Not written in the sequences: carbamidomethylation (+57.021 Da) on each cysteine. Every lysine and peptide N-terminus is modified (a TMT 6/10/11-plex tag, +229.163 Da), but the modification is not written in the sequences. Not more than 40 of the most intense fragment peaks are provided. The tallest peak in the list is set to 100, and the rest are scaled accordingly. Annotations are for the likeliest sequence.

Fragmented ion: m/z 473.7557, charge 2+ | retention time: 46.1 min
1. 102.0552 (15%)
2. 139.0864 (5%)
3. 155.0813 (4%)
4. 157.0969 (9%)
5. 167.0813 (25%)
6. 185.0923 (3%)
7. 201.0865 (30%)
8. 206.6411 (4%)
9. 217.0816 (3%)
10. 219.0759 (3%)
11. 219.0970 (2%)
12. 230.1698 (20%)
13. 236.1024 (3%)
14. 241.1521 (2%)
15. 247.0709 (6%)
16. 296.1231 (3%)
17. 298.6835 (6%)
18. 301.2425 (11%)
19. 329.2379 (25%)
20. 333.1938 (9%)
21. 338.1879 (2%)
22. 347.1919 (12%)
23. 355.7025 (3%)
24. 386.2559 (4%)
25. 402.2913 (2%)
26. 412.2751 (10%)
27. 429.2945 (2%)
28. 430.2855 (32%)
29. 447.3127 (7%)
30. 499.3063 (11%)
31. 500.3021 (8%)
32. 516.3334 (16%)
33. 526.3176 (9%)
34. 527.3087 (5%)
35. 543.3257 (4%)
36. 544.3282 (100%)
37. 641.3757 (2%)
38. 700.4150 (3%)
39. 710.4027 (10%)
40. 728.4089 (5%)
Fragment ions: 219.0970 y2 +EA, 329.2379 b1 +V, 430.2855 b2 +T, 544.3282 b3 +N, 641.3757 b4 +P, 728.4089 b5 +S, 201.0865 y2-H2O, 412.2751 b2-H2O, 526.3176 b3-H2O, 710.4027 b5-H2O, 301.2425 a1, 402.2913 a2, 516.3334 a3, 700.4150 a5, 157.0969 internal-PS-CO, 167.0813 internal-PS-H2O, 185.0923 internal-PS, 217.0816 internal-SE, 102.0552 immonium E, 230.1698 whole tag
Possible peptides:
1) VTNPSEA [very strong, 98%]
Mods: only the fixed ones
Molecular formula: C37[13C]4H68N9[15N]O15
Theoretical neutral mass: 945.4970 Da
Error: -0.2 ppm
Backbone bonds with an ion: 5 of 6
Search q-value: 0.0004

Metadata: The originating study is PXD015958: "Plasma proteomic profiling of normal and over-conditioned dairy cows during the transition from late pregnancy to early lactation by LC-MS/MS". The sample comes from Bos taurus. The study asks how the plasma proteome of dairy cows changes during the transition from late pregnancy to early lactation, and whether it differs between over-conditioned (high body condition score) and normal cows. Plasma from 5 cows per group at days -49, +7 and +21 relative to calving was measured by TMT 10plex quantitative proteomics, with a pooled internal standard in each plex. Sample conditions: strain: Holstein; material: blood plasma. The peptides result from digestion with trypsin. Acquisition was done on Q Exactive Plus.